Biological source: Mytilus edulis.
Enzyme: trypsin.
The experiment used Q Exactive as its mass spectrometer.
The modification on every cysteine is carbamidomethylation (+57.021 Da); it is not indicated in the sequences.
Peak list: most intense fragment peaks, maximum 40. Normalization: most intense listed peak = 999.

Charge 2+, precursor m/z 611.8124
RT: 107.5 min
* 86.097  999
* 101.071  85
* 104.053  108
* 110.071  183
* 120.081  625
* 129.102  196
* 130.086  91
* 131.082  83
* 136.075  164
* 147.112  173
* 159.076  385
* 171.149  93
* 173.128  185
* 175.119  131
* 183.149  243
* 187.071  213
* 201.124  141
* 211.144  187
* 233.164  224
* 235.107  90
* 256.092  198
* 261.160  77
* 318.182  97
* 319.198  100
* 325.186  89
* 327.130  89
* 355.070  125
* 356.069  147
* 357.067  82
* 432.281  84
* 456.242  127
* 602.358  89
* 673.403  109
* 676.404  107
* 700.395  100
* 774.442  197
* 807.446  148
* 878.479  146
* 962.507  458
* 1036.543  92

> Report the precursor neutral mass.
By the relation M = (m/z − 1.00728) × 2, M is 1221.610 Da.

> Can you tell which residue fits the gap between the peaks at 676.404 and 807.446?
The gap is 131.042, which matches methionine (M), residue mass 131.040.

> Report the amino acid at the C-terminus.
Residue: lysine (K).

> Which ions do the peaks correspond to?
* 147.112 = y1
* 319.198 = y3
* 432.281 = y4
* 676.404 = y6
* 807.446 = y7
* 878.479 = y8
* 1036.543 = y10
* 187.071 = b2
* 129.102 = y1-H2O
* 130.086 = y1-NH3
* 201.124 = y2-NH3
* 256.092 = b3-H2O
* 327.130 = b4-H2O
* 159.076 = a2
* 86.097 = Imm-L/I
* 104.053 = Imm-M

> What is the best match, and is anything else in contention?
- DASAAMMLLTAK | firm

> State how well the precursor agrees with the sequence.
Error in ppm: +0.4 (calculated m/z 611.8121).

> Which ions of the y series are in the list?
y1, y3, y4, y6, y7, y8 and y10.

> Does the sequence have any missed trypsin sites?
Zero missed sites.

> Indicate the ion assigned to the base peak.
The peak at m/z 86.097 comes from Imm-L/I, that is, the immonium ion of leucine or isoleucine.